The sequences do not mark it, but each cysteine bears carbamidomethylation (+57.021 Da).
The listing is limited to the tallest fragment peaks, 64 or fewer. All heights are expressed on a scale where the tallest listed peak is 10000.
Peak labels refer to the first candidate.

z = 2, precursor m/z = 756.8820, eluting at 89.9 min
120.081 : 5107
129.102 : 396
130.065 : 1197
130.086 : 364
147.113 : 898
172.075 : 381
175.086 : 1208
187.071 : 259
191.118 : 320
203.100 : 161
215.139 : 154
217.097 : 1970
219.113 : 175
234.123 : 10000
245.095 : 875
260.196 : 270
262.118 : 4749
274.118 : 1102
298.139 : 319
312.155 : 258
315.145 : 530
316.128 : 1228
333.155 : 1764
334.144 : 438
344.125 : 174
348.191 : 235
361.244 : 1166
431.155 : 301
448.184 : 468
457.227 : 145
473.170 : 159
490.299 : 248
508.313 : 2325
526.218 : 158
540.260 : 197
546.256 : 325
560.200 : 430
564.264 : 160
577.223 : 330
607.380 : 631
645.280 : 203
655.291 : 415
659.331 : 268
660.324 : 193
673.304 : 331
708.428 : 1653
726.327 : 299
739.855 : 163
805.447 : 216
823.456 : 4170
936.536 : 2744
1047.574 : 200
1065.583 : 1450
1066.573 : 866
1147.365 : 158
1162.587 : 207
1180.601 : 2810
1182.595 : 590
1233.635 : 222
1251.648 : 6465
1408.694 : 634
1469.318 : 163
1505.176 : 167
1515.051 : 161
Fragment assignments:
* 147.11 = y1
* 260.20 = y2
* 361.24 = y3
* 508.31 = y4
* 607.38 = y5
* 708.43 = y6
* 823.46 = y7
* 936.54 = y8
* 1065.58 = y9
* 1180.60 = y10
* 1251.65 = y11
* 262.12 = b2
* 333.16 = b3
* 448.18 = b4
* 577.22 = b5
* 129.10 = y1-H2O
* 130.09 = y1-NH3
* 490.30 = y4-H2O
* 805.45 = y7-H2O
* 1047.57 = y9-H2O
* 1162.59 = y10-H2O
* 1233.64 = y11-H2O
* 245.10 = b2-NH3
* 315.15 = b3-H2O
* 316.13 = b3-NH3
* 431.16 = b4-NH3
* 560.20 = b5-NH3
* 234.12 = a2
* 187.07 = internal-AD
* 191.12 = internal-FA-CO
* 215.14 = internal-TI
* 219.11 = internal-FA
* 348.19 = internal-TVF
* 120.08 = imm(F)
Call: NFADEIDTVFTIK
Est. probability: 99%
Competing matches: none close
Formula: C69H105N15O23 | Monoisotopic mass: 1511.7508 Da | Matched intensity: 80% | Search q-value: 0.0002 | Protein: GH12158p (anon-WO0140519.42, Q9VFT7) | Species: Drosophila melanogaster | Precursor neutral mass: 1511.749 Da | Stretches of unproven order: N1-F2

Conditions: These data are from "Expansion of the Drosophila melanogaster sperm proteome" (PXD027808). The sample comes from Drosophila melanogaster. Sample details: strain: w1118; material: sperm from seminal vesicles; time: 7 days old; medium: cornmeal medium. Protease used: trypsin. Measurements were performed with Q Exactive as the instrument.